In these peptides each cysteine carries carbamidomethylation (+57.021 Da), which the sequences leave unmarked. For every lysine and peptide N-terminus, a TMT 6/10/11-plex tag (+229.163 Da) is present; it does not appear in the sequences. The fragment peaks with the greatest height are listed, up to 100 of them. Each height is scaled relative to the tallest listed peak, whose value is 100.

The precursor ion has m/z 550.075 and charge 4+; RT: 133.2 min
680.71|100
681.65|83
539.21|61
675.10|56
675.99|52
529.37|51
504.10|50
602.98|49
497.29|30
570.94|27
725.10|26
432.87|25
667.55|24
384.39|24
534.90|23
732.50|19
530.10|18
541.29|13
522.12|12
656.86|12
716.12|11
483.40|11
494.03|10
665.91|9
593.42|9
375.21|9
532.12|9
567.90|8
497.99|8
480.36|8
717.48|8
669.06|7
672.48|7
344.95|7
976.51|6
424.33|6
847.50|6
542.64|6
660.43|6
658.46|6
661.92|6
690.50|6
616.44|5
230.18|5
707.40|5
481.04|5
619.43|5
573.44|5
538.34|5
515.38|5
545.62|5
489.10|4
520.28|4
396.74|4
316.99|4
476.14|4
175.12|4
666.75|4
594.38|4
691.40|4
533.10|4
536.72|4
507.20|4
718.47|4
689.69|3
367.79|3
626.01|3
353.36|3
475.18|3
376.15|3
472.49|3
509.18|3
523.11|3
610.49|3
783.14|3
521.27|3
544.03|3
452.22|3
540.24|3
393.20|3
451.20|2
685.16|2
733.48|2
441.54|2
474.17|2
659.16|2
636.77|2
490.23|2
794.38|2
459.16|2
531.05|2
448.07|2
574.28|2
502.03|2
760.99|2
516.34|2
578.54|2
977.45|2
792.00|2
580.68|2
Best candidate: YSLRDEFPLLTTKR
How sure: very high
Mods: only the fixed ones
Molecular formula: C95[13C]8H167N23[15N]2O27
Intensity explained: 30%
Backbone bonds with an ion: 8 of 13
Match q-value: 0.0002
Source protein: Thymidylate synthase (TYMS, P04818)
Residues: 65-78
Order not shown by the fragments: P8-K13
Fragment annotation:
y(1) 175.12
b(4)^2 375.21
b(1) 393.20
b(5)^2 432.87
b(2) 480.36
b(6)^2 497.29
y(7)^2 529.37
b(7)^2 570.94
b(3) 593.42
b(3)+i 594.38
y(8)^2 602.98
b(13)^3 675.10
y(10)-H2O^2 716.12
y(10)^2 725.10
b(10)^2 or b(4)-NH3 732.50

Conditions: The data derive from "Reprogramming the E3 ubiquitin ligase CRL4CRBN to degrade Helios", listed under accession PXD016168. The biological material was derived from Homo sapiens. Sample details: run type: fraction series; strain: Jurkat; material: cells; health: T-cell acute lymphoblastic leukemia cell line; time: 4 hours; tmt channels: vehicle (DMSO) x3, ALV1 1 µM, ALV2 1 µM; fraction: 7. The protease here was trypsin. Instrument: Orbitrap Fusion Lumos (fragmentation by CID). Low-resolution MS/MS; allow 0.5 m/z on fragment masses.